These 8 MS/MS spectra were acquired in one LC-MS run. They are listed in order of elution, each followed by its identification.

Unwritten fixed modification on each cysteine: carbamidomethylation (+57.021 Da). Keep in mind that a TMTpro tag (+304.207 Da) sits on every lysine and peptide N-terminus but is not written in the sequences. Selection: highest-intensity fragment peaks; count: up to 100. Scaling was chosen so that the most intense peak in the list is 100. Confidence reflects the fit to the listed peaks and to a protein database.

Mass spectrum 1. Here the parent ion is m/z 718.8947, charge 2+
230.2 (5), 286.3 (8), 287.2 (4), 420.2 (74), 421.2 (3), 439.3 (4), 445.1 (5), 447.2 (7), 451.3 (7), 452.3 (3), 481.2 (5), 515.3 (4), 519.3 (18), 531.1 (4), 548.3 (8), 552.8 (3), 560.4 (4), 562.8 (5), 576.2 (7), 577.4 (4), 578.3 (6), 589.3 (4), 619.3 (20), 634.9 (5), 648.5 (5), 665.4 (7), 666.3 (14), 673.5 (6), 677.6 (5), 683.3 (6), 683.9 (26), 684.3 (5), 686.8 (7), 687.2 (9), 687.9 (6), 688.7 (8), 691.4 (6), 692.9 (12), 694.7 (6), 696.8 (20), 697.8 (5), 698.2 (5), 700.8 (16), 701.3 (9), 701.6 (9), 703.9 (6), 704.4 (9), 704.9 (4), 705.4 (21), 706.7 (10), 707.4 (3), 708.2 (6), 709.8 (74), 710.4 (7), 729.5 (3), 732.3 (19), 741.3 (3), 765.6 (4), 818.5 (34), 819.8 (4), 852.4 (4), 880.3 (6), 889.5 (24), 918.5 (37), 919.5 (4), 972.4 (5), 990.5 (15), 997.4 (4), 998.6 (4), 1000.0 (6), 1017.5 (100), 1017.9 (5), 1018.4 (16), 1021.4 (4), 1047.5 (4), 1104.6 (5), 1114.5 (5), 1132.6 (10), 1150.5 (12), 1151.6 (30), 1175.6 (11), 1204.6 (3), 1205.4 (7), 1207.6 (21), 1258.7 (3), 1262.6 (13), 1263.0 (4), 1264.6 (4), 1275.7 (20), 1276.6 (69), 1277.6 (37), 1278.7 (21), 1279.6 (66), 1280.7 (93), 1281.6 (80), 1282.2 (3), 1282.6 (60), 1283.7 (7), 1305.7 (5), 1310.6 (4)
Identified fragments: 447.2 is y5, 548.3 is y6 +T, 619.3 is y7 +A, 732.3 is y8 +L, 918.5 is y9 +W, 1017.5 is y10 +V, 420.2 is b1 +D, 519.3 is b2 +V, 705.4 is b3 +W, 818.5 is b4 +L, 889.5 is b5 +A, 990.5 is b6 +T, 1047.5 is b7 +G, 1104.6 is b8 +G, 1175.6 is b9 +A, 1262.6 is b10 +S, 709.8 is parent-H2O++, 421.2 is b1 isotope, 919.5 is y9 isotope
Peptide: DVWLATGGASR 0.99
Chemical formula: C57[13C]7H102N16[15N]2O19; Share of listed intensity explained: 34%; Measured neutral mass: 1435.775 Da

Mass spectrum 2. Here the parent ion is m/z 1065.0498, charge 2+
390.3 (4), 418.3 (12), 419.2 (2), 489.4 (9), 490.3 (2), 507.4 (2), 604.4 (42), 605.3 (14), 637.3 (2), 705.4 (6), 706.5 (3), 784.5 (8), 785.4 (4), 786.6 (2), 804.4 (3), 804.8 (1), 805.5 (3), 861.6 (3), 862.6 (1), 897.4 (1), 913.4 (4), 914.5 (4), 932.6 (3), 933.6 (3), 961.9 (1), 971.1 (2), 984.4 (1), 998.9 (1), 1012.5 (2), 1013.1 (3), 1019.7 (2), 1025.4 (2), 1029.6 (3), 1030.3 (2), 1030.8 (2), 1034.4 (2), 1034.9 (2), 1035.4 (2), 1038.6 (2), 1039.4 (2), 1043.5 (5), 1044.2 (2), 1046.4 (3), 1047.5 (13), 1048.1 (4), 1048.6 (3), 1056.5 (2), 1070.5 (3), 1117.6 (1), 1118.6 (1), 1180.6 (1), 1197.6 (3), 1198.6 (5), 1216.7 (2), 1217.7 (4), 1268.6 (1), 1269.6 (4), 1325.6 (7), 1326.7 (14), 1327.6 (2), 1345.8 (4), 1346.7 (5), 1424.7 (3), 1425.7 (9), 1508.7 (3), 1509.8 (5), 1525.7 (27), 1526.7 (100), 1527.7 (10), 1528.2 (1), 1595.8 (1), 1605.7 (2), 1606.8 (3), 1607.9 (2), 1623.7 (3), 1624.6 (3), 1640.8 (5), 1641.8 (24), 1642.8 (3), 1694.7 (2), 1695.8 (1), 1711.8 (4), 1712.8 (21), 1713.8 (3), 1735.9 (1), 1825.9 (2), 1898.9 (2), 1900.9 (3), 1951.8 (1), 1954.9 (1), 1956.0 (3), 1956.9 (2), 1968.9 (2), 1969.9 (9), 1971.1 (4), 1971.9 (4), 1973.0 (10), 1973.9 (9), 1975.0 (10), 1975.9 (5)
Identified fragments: 637.3 is y6, 784.5 is y7 +F, 913.4 is y8 +E, 1012.5 is y9 +V, 1197.6 is y11 +QG, 1325.6 is y13 +GA, 1424.7 is y14 +V, 1525.7 is y15 +T, 1640.8 is y16 +D, 1711.8 is y17 +A, 418.3 is b1 +L, 489.4 is b2 +A, 604.4 is b3 +D, 705.4 is b4 +T, 804.4 is b5 +V, 861.6 is b6 +G, 932.6 is b7 +A, 1117.6 is b9 +QG, 1216.7 is b10 +V, 1345.8 is b11 +E, 1606.8 is b13 +FN, 1508.7 is y15-NH3, 1623.7 is y16-NH3, 1043.5 is b8-NH3, 1198.6 is b10-H2O, 390.3 is a1, 419.2 is b1 isotope, 490.3 is b2 isotope, 605.3 is b3 isotope, 706.5 is b4 isotope, 785.4 is y7 isotope, 862.6 is b6 isotope, 1607.9 is b13 isotope, 1624.6 is y16-NH3 isotope
Peptide: LADTVGAQGVEFNGAYGR 0.99
Chemical formula: C87[13C]7H146N24[15N]2O30; Share of listed intensity explained: 36%; Measured neutral mass: 2128.085 Da

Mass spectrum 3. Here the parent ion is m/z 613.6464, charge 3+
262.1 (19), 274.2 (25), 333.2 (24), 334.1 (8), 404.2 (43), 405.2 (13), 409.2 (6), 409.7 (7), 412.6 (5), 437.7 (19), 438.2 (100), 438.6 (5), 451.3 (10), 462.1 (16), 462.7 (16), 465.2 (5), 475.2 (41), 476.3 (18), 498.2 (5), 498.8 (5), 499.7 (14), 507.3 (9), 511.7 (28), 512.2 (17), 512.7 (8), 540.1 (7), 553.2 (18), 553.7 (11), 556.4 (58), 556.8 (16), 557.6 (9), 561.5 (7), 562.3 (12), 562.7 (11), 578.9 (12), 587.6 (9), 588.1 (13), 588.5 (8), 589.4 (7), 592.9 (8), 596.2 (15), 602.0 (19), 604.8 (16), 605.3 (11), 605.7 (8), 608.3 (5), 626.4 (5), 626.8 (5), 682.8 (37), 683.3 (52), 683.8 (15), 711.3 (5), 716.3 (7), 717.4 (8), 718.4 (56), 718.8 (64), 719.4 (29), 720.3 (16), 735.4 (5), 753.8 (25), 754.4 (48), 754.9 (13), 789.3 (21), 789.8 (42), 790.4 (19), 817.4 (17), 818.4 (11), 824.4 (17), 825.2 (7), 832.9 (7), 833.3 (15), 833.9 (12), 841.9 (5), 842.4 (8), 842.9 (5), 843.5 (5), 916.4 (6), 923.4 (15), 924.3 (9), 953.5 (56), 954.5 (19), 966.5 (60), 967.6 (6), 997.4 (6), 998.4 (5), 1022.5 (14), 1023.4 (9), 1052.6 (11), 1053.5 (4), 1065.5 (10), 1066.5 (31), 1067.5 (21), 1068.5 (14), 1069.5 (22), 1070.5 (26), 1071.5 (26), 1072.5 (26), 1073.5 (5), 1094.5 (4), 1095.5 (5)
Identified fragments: 262.1 is y2 +SR, 333.2 is y3 +A, 404.2 is y4 +A, 475.2 is y5 +A, 716.3 is y7 +QL, 817.4 is y8 +T, 409.2 is y8++, 916.4 is y9 +V, 824.4 is b4, 923.4 is b5 +V, 1022.5 is b6 +V, 626.4 is b8++ +TQ, 683.3 is b9++ +L, 718.8 is b10++ +A, 754.4 is b11++ +A, 789.8 is b12++ +A, 832.9 is b13++ +S, 562.3 is b7++ or b2-H2O, 405.2 is y4 isotope, 476.3 is y5 isotope, 818.4 is y8 isotope, 825.2 is b4 isotope, 924.3 is b5 isotope, 1023.4 is b6 isotope
Peptide: DCEDVVTQLAAASR 0.90
Chemical formula: C69[13C]7H128N20[15N]2O28S; Share of listed intensity explained: 29%; Measured neutral mass: 1837.917 Da

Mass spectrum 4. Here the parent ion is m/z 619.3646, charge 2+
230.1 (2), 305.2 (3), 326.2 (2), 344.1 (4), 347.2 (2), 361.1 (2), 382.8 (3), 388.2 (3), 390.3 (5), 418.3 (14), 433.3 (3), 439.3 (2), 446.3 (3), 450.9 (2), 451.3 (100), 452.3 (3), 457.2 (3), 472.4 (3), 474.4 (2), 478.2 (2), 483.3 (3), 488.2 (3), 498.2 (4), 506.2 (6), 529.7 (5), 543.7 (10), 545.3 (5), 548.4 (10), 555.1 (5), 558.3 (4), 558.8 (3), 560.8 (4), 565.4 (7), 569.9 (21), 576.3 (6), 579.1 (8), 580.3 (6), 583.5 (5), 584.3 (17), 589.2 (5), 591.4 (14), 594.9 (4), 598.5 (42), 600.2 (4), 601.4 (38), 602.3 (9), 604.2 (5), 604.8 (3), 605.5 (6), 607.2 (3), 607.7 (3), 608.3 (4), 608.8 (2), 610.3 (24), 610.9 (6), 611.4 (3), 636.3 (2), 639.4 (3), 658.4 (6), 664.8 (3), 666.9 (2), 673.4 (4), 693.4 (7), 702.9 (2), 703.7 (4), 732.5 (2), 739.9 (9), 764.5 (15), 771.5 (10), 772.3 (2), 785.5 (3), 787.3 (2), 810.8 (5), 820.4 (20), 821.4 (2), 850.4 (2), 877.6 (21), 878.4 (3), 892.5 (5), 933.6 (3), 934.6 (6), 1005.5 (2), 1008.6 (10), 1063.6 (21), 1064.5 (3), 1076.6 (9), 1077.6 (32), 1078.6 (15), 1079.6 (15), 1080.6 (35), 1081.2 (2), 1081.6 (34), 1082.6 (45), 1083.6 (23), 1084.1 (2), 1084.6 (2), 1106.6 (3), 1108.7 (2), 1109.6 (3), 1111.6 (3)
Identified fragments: 545.3 is y5, 673.4 is y6 +Q, 820.4 is y7 +F, 418.3 is b1 +L, 565.4 is b2 +F, 693.4 is b3 +Q, 764.5 is b4 +A, 877.6 is b5 +L, 934.6 is b6 +G, 1063.6 is b7 +E, 344.1 is y3-NH3, 457.2 is y4-NH3, 548.4 is b2-NH3, 390.3 is a1, 610.3 is parent-H2O++, 821.4 is y7 isotope, 878.4 is b5 isotope, 1064.5 is b7 isotope
Peptide: LFQALGER 0.90
Chemical formula: C50[13C]7H93N13[15N]2O15; Share of listed intensity explained: 20%; Measured neutral mass: 1236.715 Da

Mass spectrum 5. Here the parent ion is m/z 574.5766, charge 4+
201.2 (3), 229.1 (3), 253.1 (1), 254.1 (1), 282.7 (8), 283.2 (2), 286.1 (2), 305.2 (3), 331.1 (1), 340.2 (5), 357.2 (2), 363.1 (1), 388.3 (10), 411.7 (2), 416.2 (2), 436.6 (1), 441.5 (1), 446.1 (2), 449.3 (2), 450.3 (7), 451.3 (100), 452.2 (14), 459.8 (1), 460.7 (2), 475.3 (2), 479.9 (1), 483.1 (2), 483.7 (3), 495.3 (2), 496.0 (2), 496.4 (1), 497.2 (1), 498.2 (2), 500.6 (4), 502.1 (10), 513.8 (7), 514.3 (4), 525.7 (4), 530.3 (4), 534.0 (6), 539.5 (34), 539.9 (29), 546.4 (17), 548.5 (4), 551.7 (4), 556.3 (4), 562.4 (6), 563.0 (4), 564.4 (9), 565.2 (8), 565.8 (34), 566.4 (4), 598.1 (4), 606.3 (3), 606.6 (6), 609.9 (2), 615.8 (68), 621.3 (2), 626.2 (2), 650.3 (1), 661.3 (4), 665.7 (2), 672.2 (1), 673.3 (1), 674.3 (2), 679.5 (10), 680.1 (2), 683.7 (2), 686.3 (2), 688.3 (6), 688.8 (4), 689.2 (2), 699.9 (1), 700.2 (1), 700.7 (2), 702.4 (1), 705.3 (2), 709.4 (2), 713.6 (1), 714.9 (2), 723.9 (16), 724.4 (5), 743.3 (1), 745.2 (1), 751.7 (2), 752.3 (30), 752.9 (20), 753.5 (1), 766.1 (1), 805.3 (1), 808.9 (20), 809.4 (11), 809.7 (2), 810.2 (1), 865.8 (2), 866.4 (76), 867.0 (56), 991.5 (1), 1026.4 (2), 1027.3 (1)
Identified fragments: 451.3 is y1 +K, 564.4 is y2 +I, 282.7 is y2++, 679.5 is y3 +D, 475.3 is b2 +VA, 546.4 is b3 +A, 688.3 is b10++, 723.9 is b11++ +A, 752.3 is b12++ +G, 808.9 is b13++ +L, 866.4 is b14++ +D, 661.3 is y3-H2O, 452.2 is y1 isotope
Peptide: VAAYLAEHDTAGLDIK 0.99
Chemical formula: C91[13C]14H169N21[15N]4O31; Share of listed intensity explained: 40%; Measured neutral mass: 2294.277 Da

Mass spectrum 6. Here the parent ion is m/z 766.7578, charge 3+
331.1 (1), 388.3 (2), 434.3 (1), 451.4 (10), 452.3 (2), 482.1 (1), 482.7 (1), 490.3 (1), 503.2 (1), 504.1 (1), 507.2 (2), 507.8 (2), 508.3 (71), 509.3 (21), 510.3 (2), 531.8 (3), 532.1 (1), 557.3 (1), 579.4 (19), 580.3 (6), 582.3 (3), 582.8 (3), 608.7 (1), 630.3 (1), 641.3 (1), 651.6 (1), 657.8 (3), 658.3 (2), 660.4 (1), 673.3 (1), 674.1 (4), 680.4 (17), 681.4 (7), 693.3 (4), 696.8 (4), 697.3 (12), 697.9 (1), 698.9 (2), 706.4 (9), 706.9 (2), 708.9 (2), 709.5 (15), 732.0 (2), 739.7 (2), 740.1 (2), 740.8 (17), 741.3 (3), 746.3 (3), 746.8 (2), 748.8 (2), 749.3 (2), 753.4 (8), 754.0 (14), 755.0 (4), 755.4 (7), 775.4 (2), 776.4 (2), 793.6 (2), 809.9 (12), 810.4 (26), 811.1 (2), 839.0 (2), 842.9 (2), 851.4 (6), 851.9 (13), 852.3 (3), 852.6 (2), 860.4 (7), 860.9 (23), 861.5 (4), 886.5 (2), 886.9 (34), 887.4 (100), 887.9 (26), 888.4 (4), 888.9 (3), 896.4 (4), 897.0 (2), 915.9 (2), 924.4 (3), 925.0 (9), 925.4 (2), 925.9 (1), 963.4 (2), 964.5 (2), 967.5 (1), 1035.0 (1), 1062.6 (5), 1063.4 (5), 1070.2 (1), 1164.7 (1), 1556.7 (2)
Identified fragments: 451.4 is y1 +K, 508.3 is y2 +G, 579.4 is y3 +A, 680.4 is y4 +T, 793.6 is y5 +L, 1062.6 is b6, 582.3 is b7++ +T, 697.3 is b9++ +ND, 753.4 is b10++ +L, 809.9 is b11++ +L, 860.9 is b12++ +T, 925.0 is b14++ +AG, 887.4 is b13-H2O++, 851.9 is b12-H2O++ or b12-NH3++, 452.3 is y1 isotope, 509.3 is y2 isotope, 580.3 is y3 isotope, 681.4 is y4 isotope
Peptide: ELCQQVTNDLLTAGK 0.99
Chemical formula: C86[13C]14H170N22[15N]4O32S; Share of listed intensity explained: 54%; Measured neutral mass: 2297.252 Da

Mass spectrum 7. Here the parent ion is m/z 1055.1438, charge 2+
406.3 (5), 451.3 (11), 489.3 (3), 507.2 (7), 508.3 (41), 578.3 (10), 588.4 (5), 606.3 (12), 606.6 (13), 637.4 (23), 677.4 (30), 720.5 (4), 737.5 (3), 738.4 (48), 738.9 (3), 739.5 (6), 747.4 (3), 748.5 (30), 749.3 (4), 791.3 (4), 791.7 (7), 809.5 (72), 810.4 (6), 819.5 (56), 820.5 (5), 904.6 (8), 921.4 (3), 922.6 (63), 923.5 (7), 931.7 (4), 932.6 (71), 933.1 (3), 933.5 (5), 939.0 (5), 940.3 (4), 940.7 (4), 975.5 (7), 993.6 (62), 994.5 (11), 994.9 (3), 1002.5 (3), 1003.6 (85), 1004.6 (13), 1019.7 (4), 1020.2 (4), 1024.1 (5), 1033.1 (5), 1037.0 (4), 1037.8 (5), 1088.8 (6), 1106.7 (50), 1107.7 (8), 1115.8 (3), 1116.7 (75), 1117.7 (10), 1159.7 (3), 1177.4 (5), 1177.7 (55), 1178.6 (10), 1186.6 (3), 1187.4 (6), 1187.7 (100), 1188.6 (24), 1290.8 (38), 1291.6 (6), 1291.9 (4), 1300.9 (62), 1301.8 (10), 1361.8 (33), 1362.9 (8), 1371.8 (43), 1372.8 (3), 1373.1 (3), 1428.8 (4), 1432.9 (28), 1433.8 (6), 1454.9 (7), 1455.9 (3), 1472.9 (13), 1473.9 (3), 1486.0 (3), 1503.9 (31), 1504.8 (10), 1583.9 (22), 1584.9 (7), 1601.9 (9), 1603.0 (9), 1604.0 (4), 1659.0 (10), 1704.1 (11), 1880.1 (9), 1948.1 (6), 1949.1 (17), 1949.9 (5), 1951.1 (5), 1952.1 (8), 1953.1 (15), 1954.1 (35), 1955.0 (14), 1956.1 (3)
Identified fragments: 451.3 is y1 +K, 508.3 is y2 +G, 637.4 is y3 +E, 738.4 is y4 +T, 809.5 is y5 +A, 922.6 is y6 +L, 993.6 is y7 +A, 1106.7 is y8 +L, 1177.7 is y9 +A, 1290.8 is y10 +L, 1361.8 is y11 +A, 1432.9 is y12 +A, 1503.9 is y13 +A, 1603.0 is y14 +V, 1704.1 is y15 +T, 406.3 is b1 +T, 507.2 is b2 +T, 606.3 is b3 +V, 677.4 is b4 +A, 748.5 is b5 +A, 819.5 is b6 +A, 932.6 is b7 +L, 1003.6 is b8 +A, 1116.7 is b9 +L, 1187.7 is b10 +A, 1300.9 is b11 +L, 1371.8 is b12 +A, 1472.9 is b13 +T, 1601.9 is b14 +E, 1659.0 is b15 +G, 1486.0 is y13-H2O, 489.3 is b2-H2O, 588.4 is b3-H2O, 1454.9 is b13-H2O, 1583.9 is b14-H2O, 578.3 is a3, 749.3 is b5 isotope, 810.4 is y5 isotope, 820.5 is b6 isotope, 923.5 is y6 isotope, 994.5 is y7 isotope, 1004.6 is b8 isotope, 1107.7 is y8 isotope, 1117.7 is b9 isotope, 1178.6 is y9 isotope, 1188.6 is b10 isotope, 1301.8 is b11 isotope, 1362.9 is y11 isotope, 1372.8 is b12 isotope, 1433.8 is y12 isotope, 1455.9 is b13-H2O isotope, 1473.9 is b13 isotope, 1504.8 is y13 isotope, 1584.9 is b14-H2O isotope, 1604.0 is y14 isotope
Peptide: TTVAAALALALATEGK 0.99
Chemical formula: C82[13C]14H167N19[15N]4O28; Share of listed intensity explained: 83%; Measured neutral mass: 2108.273 Da

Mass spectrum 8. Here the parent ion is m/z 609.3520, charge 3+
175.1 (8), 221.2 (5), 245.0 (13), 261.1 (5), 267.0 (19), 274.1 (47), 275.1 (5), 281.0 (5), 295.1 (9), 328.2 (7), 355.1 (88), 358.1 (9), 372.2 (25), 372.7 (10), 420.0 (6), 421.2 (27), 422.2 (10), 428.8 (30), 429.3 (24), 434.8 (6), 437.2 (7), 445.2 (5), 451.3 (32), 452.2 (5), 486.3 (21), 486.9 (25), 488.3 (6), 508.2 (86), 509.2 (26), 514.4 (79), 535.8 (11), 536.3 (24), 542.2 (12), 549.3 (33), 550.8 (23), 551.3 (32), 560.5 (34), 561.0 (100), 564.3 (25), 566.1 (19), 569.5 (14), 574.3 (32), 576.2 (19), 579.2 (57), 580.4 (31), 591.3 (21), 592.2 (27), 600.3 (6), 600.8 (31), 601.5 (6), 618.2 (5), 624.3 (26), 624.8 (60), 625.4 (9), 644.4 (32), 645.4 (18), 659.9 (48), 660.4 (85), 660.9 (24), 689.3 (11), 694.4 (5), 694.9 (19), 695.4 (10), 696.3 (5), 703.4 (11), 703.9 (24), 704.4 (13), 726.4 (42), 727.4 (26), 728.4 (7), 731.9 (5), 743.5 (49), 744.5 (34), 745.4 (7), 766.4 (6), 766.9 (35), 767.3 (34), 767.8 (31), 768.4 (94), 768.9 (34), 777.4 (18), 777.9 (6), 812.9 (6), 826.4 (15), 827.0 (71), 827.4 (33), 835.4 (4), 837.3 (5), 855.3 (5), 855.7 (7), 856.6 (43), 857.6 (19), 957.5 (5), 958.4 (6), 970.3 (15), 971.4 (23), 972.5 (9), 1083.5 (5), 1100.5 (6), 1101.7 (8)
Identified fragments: 175.1 is y1 +R, 274.1 is y2 +V, 421.2 is y3 +M[Oxidation], 508.2 is y4 +S, 579.2 is y5 +A, 726.4 is y6 +F, 855.3 is y7 +E, 970.3 is y8 +D, 1083.5 is y9 +I, 542.2 is y9++, 592.2 is y10++ +V, 644.4 is b3 +LLI, 743.5 is b4 +V, 856.6 is b5 +I, 1100.5 is b7 +DE, 551.3 is b7++, 624.8 is b8++ +F, 660.4 is b9++ +A, 703.9 is b10++ +S, 777.4 is b11++ +M[Oxidation], 827.0 is b12++ +V, 694.4 is b10-H2O++, 422.2 is y3 isotope, 509.2 is y4 isotope, 857.6 is b5 isotope
Peptide: LLIVIDEFASM[Oxidation]VR 0.99
Chemical formula: C77[13C]7H141N17[15N]2O23S; Share of listed intensity explained: 35%; Measured neutral mass: 1825.034 Da

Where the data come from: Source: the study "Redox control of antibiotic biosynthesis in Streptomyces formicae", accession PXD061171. The analysed material came from Streptomyces formicae. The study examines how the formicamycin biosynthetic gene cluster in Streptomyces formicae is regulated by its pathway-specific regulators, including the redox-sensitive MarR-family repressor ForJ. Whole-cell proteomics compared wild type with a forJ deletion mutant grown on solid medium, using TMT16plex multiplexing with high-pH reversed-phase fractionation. The sample was digested using trypsin. Acquisition details: instrument Orbitrap Eclipse, fragmentation CID. Expect fragment mass errors of up to 0.5 m/z.